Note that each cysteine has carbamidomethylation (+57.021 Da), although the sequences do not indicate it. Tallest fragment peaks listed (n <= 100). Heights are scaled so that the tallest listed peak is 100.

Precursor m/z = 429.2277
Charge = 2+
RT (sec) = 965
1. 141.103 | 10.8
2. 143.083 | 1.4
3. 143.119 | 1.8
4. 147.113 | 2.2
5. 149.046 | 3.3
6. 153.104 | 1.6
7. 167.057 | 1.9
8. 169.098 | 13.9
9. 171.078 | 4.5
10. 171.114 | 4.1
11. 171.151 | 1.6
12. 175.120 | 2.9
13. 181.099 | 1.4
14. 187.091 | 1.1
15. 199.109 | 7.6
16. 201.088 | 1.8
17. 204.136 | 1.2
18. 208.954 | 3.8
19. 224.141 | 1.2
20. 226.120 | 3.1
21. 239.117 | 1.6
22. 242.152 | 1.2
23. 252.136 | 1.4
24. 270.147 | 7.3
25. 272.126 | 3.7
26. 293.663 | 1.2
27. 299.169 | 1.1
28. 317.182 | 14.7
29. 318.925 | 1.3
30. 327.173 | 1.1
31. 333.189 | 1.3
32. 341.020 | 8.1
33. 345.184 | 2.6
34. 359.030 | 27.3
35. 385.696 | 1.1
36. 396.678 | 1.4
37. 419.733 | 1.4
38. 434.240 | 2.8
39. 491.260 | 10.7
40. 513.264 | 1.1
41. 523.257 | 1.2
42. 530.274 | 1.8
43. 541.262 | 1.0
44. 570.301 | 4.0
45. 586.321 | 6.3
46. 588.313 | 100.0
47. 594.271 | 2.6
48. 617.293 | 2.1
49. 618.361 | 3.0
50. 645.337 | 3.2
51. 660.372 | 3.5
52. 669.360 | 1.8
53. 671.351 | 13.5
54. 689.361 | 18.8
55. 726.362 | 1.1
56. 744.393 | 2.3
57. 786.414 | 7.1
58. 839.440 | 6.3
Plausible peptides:
1. APTPGTASR (confidence 0.99)
Modified residues: none
Chemical formula: C35H60N12O13
Mass error: +0.7 ppm
Cleavages seen: 7 of 8
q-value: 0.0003
Protein match: von Willebrand factor A domain-containing protein 1 (VWA1, Q6PCB0)
Protein's organism: Homo sapiens
Residues whose order the peaks leave open: A7-S8
Interpreted peaks: a2 at 141.103 | b2 at 169.098 | internal PT-CO at 171.114 | y1 at 175.120 | internal PT-H2O at 181.099 | internal PT at 199.109 | a3 at 242.152 | b3-H2O at 252.136 | b3 at 270.147 | y3 at 333.189 | y7++ at 345.184 | y4 at 434.240 | y5 at 491.260 | y6-H2O at 570.301 | y6 at 588.313 | y7-H2O at 671.351 | y7 at 689.361 | y8 at 786.414

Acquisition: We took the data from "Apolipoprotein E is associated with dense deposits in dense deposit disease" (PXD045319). Taxon: Homo sapiens. FFPE kidney sections; glomeruli laser-microdissected, heat-extracted in Tris/zwittergent, reduced (TCEP), alkylated, trypsin/LysC digested; nanoLC C18 80-min gradient, DDA on Orbitrap Exploris 480 or Q Exactive HF. Conditions of this sample: material: laser-microdissected glomeruli (FFPE kidney biopsy); clinical group: dense deposit disease. Cleavage enzyme: trypsin.